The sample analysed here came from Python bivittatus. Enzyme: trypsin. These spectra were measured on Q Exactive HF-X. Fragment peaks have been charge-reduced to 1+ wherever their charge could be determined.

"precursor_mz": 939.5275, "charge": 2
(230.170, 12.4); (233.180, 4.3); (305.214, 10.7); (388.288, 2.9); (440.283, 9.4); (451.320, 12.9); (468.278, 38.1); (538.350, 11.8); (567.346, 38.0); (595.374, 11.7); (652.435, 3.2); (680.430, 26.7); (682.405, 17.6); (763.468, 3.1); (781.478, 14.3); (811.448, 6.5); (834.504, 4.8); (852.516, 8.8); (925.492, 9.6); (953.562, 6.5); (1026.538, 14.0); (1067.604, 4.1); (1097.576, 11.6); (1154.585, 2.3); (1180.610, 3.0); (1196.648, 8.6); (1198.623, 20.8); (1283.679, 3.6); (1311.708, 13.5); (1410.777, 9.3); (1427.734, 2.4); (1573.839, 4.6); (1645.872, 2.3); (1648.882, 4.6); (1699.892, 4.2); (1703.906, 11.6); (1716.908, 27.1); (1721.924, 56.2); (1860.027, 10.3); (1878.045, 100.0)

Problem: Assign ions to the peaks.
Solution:
- parent, 1878.045
- b1, 468.278
- b2, 567.346
- b3, 680.430
- y9, 1198.623
- y4, 682.405
- b4, 781.478
- y7, 1026.538
- y10, 1311.708
- y1, 451.320
- y2, 538.350
- y3, 595.374
- y8, 1097.576
- tag ion, 305.214
- y6, 925.492
- a1, 440.283
- y11, 1410.777
- b5, 852.516
- b8, 1196.648
- y5, 811.448
- b6, 953.562
- b5-H2O, 834.504
- b7, 1067.604
- b9, 1283.679
- a3, 652.435
- b4-H2O, 763.468
- y9-H2O, 1180.610
- b11, 1427.734

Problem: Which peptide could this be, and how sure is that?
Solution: [TMTpro]-YVITATNESGSK[TMTpro] (very high, 99%)

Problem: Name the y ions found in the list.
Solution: y1, y2, y3, y4, y5, y6, y7, y8, y9, y10 and y11.

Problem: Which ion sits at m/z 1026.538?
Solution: You are looking at y7 at m/z 1026.538, which corresponds to the last 7 residues (TNESGSK), charge 1+.

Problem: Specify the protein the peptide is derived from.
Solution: Titin (TTN, A0A9F5I8Y1), residues 14470 to 14481.